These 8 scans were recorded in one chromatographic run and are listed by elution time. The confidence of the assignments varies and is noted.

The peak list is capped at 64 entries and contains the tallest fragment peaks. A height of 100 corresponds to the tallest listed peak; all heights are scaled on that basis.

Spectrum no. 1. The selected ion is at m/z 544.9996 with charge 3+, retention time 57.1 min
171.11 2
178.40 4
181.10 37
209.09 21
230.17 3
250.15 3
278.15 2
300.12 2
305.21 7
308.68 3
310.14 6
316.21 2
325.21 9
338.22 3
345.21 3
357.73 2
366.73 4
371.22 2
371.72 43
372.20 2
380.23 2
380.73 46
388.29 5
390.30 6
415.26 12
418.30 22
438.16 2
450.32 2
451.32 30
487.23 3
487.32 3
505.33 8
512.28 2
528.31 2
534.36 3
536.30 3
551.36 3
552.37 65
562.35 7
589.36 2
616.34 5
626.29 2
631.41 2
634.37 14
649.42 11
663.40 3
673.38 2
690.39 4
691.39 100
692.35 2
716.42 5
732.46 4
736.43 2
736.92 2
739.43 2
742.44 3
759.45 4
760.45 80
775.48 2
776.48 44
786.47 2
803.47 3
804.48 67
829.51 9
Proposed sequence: [+304.2071]-ISEGLPT[-18.0106]PTK[+304.2071], probability 0.90
Chemical formula: C62[13C]14H127N13[15N]4O21
Labelled peaks: 451.32 [y1] | 552.37 [y2] | 649.42 [y3] | 325.21 [y3²⁺] | 732.46 [y4] | 366.73 [y4²⁺] | 829.51 [y5] | 415.26 [y5²⁺] | 418.30 [b1] | 505.33 [b2] | 634.37 [b3] | 691.39 [b4] | 804.48 [b5] | 534.36 [y2-H2O] | 631.41 [y3-H2O] | 316.21 [y3-H2O²⁺] | 357.73 [y4-H2O²⁺] | 487.32 [b2-H2O] | 673.38 [b4-H2O] | 786.47 [b5-H2O] | 390.30 [a1] | 663.40 [a4] | 776.48 [a5] | 171.11 [int(GL)] | 181.10 [int(PT[-18.0106])] | 278.15 [int(PT[-18.0106]P)] | 305.21 [intact tag]

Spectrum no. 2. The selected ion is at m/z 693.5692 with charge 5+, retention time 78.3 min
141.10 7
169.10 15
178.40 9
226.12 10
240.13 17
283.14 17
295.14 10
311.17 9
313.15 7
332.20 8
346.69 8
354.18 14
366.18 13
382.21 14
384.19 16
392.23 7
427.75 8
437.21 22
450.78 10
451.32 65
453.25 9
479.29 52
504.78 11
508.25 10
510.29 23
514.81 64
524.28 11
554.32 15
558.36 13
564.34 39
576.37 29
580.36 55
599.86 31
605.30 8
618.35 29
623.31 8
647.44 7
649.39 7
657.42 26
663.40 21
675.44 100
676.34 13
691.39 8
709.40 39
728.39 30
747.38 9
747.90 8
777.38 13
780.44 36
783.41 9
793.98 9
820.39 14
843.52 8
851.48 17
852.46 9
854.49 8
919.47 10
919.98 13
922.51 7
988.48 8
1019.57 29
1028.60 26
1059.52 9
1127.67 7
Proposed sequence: [+304.2071]-LASVPAGGAVAVSAAPGSAAPAAGS[+79.9663]APAAAEEK[+304.2071] with an M+1 precursor, probability 0.85
Chemical formula: C135[13C]14H247N36[15N]4O51P
Labelled peaks: 451.32 [y1] | 580.36 [y2] | 709.40 [y3] | 780.44 [y4] | 851.48 [y5] | 922.51 [y6] | 1019.57 [y7] | 510.29 [y7²⁺] | 777.38 [y13²⁺] | 576.37 [b3] | 675.44 [b4] | 843.52 [b6] | 1028.60 [b9] | 1127.67 [b10] | 691.39 [y3-H2O] | 346.69 [y3-NH3²⁺] | 382.21 [y4-NH3²⁺] | 453.25 [y6-NH3²⁺] | 728.39 [y13-H3PO4²⁺] | 919.98 [y18-H3PO4²⁺] | 558.36 [b3-H2O] | 657.42 [b4-H2O] | 647.44 [a4] | 141.10 [int(PA-CO)] | 169.10 [int(PA)] | 226.12 [int(PAG)] | 240.13 [int(AAP)] | 283.14 [int(PAGG)] | 311.17 [int(AAPA)] | 313.15 [int(APGS)] | 354.18 [int(PAGGA)] | 384.19 [int(PGSAA)]

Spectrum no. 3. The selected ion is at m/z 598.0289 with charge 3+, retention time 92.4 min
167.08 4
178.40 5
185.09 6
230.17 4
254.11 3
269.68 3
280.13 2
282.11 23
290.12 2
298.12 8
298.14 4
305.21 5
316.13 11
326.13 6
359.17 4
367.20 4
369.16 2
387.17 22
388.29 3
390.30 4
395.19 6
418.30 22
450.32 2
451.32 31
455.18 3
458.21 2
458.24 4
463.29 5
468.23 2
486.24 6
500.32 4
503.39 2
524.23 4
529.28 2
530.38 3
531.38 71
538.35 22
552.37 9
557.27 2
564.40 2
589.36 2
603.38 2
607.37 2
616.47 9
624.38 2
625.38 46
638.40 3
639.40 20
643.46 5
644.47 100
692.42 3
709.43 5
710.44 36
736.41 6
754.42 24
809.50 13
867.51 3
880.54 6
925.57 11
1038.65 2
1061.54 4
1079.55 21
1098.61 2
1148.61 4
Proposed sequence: [+304.2071]-ILIPS[-18.0106]DIESSK[+304.2071], probability 0.85
Chemical formula: C69[13C]14H140N14[15N]4O24
Labelled peaks: 451.32 [y1] | 538.35 [y2] | 269.68 [y2²⁺] | 625.38 [y3] | 754.42 [y4] | 867.51 [y5] | 1148.61 [y8] | 418.30 [b1] | 531.38 [b2] | 644.47 [b3] | 925.57 [b6] | 1038.65 [b7] | 607.37 [y3-H2O] | 736.41 [y4-H2O] | 390.30 [a1] | 503.39 [a2] | 616.47 [a3] | 167.08 [int(PS[-18.0106])] | 280.13 [int(S[-18.0106]DI-H2O)] | 282.11 [int(PS[-18.0106]D)] | 298.14 [int(S[-18.0106]DI)] | 395.19 [int(IPS[-18.0106]D)] | 524.23 [int(PS[-18.0106]DIE)] | 305.21 [intact tag]

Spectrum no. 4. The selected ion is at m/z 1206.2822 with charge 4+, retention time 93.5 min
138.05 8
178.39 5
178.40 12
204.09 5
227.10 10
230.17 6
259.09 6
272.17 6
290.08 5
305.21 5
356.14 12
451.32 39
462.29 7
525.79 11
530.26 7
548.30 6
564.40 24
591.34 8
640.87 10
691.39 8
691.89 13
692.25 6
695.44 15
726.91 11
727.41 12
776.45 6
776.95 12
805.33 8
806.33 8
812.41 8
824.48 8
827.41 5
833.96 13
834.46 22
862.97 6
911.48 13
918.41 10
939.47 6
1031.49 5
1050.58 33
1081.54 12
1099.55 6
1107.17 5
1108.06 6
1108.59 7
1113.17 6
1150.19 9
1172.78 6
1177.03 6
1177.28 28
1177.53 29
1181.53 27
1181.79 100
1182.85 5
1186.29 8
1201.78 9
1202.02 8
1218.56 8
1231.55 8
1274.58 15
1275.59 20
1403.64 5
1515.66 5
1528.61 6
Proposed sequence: [+304.2071]-QDTYVSTPSEIHS[+79.9663]LS[+79.9663]PGEQTEDDLEEEC[+57.0215]EPEEMLK[+304.2071] with an M+2 precursor, probability 0.30; else [+304.2071]-QDTYVSTPS[+79.9663]EIHSLS[+79.9663]PGEQTEDDLEEEC[+57.0215]EPEEMLK[+304.2071] with an M+2 precursor, probability 0.15; else [+304.2071]-QDTYVSTPSEIHSLS[+79.9663]PGEQT[+79.9663]EDDLEEEC[+57.0215]EPEEMLK[+304.2071] with an M+2 precursor, probability 0.10; else [+304.2071]-QDTYVST[+79.9663]PSEIHSLS[+79.9663]PGEQTEDDLEEEC[+57.0215]EPEEMLK[+304.2071] with an M+2 precursor, probability 0.10
Same sequence; the site is what is uncertain.
Labelled peaks (first sequence): 451.32 [y1] | 564.40 [y2] | 695.44 [y3] | 824.48 [y4] | 1050.58 [y6] | 525.79 [y6²⁺] | 548.30 [b2] | 812.41 [b4] | 911.48 [b5] | 1099.55 [b7] | 1081.54 [b7-H2O] | 356.14 [int(EPE)] | 305.21 [intact tag]

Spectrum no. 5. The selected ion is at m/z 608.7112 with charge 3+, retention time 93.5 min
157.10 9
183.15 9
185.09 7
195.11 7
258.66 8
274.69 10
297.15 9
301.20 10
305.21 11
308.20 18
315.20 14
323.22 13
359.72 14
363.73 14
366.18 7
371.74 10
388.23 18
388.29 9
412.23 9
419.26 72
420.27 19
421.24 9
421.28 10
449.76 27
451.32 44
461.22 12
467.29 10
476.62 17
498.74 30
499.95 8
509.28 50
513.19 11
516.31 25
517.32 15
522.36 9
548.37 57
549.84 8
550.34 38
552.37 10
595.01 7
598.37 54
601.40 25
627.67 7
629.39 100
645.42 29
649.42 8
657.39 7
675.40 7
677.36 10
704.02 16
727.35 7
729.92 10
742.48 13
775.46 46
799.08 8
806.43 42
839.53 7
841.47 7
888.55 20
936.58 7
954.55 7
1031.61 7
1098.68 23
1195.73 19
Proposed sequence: [+304.2071]-NPLPPILGS[-18.0106]PTK[+304.2071], probability 0.90
Chemical formula: C73[13C]14H144N16[15N]4O21
Labelled peaks: 451.32 [y1] | 552.37 [y2] | 649.42 [y3] | 359.72 [y4²⁺] | 775.46 [y5] | 388.23 [y5²⁺] | 888.55 [y6] | 1098.68 [y8] | 549.84 [y8²⁺] | 1195.73 [y9] | 598.37 [y9²⁺] | 419.26 [b1] | 516.31 [b2] | 629.39 [b3] | 936.58 [b6] | 601.40 [a3] | 195.11 [int(PP)] | 308.20 [int(PLP)] | 421.28 [int(LPPI)] | 305.21 [intact tag]

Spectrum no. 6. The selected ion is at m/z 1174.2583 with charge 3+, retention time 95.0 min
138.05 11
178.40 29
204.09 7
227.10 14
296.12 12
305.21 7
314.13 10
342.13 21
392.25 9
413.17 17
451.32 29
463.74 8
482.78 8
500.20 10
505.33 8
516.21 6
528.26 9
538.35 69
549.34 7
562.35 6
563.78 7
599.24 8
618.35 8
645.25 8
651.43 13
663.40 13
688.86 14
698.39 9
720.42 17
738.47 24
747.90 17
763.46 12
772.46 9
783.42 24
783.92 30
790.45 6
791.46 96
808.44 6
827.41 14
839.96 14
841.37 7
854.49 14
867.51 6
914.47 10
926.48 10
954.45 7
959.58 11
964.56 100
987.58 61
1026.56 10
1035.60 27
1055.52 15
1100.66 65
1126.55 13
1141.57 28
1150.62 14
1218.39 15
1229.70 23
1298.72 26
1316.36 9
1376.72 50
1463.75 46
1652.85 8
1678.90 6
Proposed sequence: [+304.2071]-SLGTGAPVIES[+79.9663]PYGETISPEDAPESISK[+304.2071] with an M+1 precursor, probability 0.99
Chemical formula: C139[13C]14H246N31[15N]4O56P
Labelled peaks: 451.32 [y1] | 538.35 [y2] | 651.43 [y3] | 738.47 [y4] | 867.51 [y5] | 964.56 [y6] | 482.78 [y6²⁺] | 1035.60 [y7] | 1150.62 [y8] | 1376.72 [y10] | 688.86 [y10²⁺] | 1463.75 [y11] | 392.25 [b1] | 505.33 [b2] | 562.35 [b3] | 663.40 [b4] | 720.42 [b5] | 791.46 [b6] | 987.58 [b8] | 1100.66 [b9] | 1229.70 [b10] | 1298.72 [b11-H3PO4] | 763.46 [a6] | 959.58 [a8] | 227.10 [int(PE)] | 296.12 [int(SPE-H2O)] | 314.13 [int(SPE)] | 342.13 [int(PED)] | 413.17 [int(PEDA)] | 305.21 [intact tag]

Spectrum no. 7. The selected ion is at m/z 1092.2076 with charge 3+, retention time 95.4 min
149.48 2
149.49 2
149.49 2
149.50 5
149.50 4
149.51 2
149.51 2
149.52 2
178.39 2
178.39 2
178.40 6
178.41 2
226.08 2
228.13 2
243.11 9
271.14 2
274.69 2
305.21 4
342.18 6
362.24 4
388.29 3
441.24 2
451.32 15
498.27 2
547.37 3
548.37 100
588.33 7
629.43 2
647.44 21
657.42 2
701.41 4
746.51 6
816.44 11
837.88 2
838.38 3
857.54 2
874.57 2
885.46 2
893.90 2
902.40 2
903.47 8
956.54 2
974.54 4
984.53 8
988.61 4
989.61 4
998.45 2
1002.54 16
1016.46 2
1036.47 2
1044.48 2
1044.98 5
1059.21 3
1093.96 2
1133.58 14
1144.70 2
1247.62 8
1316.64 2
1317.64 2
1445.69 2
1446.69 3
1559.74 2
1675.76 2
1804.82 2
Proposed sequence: [+304.2071]-GPELDSVMNS[+79.9663]ENDELNGVNQVVPK[+304.2071] with an M+2 precursor, probability 0.90; else [+304.2071]-GPELDSVMNS[+79.9663]ENDELN[+0.9840]GVNQVVPK[+304.2071] with an M+1 precursor, probability 0.10
The 1 Da shift has two readings: isotope or deamidation.
Chemical formula: C123[13C]14H225N32[15N]4O51PS
Labelled peaks (first sequence): 451.32 [y1] | 548.37 [y2] | 274.69 [y2²⁺] | 647.44 [y3] | 746.51 [y4] | 874.57 [y5] | 988.61 [y6] | 1144.70 [y8] | 362.24 [b1] | 588.33 [b3] | 701.41 [b4] | 816.44 [b5] | 903.47 [b6] | 1002.54 [b7] | 1133.58 [b8] | 1247.62 [b9] | 629.43 [y3-H2O] | 857.54 [y5-NH3] | 885.46 [b6-H2O] | 984.53 [b7-H2O] | 1316.64 [b10-H3PO4] | 1445.69 [b11-H3PO4] | 1559.74 [b12-H3PO4] | 974.54 [a7] | 228.13 [int(LN)] | 243.11 [int(NQ)] | 271.14 [int(NGV)] | 342.18 [int(VNQ)] | 441.24 [int(VNQV)] | 305.21 [intact tag] | 989.61 [y6+i] | 1317.64 [b10-H3PO4+i] | 1446.69 [b11-H3PO4+i]

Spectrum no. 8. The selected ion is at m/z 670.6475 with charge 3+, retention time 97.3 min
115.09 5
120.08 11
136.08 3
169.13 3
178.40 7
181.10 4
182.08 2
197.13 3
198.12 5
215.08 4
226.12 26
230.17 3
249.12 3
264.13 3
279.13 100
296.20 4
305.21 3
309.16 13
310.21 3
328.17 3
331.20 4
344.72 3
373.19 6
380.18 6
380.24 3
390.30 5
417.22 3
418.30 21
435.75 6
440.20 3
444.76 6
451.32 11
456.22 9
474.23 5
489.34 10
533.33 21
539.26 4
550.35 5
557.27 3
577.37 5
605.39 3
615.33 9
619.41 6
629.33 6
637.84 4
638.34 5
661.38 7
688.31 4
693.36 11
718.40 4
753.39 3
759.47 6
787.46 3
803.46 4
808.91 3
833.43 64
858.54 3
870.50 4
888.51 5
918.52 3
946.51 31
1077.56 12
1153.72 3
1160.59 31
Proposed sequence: [+304.2071]-IDQGDLMT[+79.9663]PQFTPY, probability 0.99
Chemical formula: C81[13C]7H134N17[15N]2O30PS | Peptide ends: one end was not made by the enzyme
Labelled peaks: 182.08 [y1] | 279.13 [y2] | 380.18 [y3] | 418.30 [b1] | 533.33 [b2] | 661.38 [b3] | 718.40 [b4] | 833.43 [b5] | 946.51 [b6] | 1077.56 [b7] | 1160.59 [b8-H3PO4] | 390.30 [a1] | 918.52 [a6] | 198.12 [int(PQ-CO)] | 226.12 [int(PQ)] | 249.12 [int(FT)] | 373.19 [int(PQF)] | 474.23 [int(PQFT)] | 120.08 [Imm-F] | 136.08 [Imm-Y] | 305.21 [intact tag]

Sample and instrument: The origin of the sample is Homo sapiens. The digesting enzyme was trypsin. Acquisition: HCD on Orbitrap Fusion Lumos.